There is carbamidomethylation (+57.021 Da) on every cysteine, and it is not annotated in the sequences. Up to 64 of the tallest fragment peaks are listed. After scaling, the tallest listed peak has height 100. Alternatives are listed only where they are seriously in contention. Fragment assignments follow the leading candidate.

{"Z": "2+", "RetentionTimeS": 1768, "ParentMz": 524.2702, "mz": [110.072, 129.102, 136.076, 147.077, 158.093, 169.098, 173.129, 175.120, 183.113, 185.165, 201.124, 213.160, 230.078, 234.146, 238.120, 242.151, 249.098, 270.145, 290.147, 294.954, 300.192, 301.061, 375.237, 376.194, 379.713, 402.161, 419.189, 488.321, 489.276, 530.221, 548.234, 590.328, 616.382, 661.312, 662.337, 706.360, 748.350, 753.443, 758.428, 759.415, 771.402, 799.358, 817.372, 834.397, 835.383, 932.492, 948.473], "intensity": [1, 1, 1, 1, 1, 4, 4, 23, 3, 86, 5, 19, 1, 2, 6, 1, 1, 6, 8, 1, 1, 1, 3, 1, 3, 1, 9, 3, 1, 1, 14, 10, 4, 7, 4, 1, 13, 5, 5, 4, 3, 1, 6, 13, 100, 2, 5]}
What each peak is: 175.12 y1+ +R, 290.15 y2+ +D, 419.19 y3+ +E, 548.23 y4+ +Q(deam), 661.31 y5+ +L, 748.35 y6+ +S, 835.38 y7+ +S, 948.47 y8+ +I, 213.16 b2+ +VI, 300.19 b3+ +S, 158.09 y1-NH3+, 402.16 y3-NH3+, 530.22 y4-H2O+, 817.37 y7-H2O+, 185.17 a2+, 173.13 int IS-CO, 183.11 int IS-H2O, 201.12 int IS
Leading candidate: VISSLQ(deam)EDR (confidence 99%)
PTMs: deamidation on Q6 | Elemental formula: C43H74N12O18 | Precursor error: +1.4 ppm | Intensity explained: 77% | Backbone bonds with an ion: 8 of 8 | Observed mass: 1046.526 Da | Residues the ladder does not order: none

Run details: The sample comes from Homo sapiens. Protease for the digest: trypsin. The data were collected using HCD fragmentation.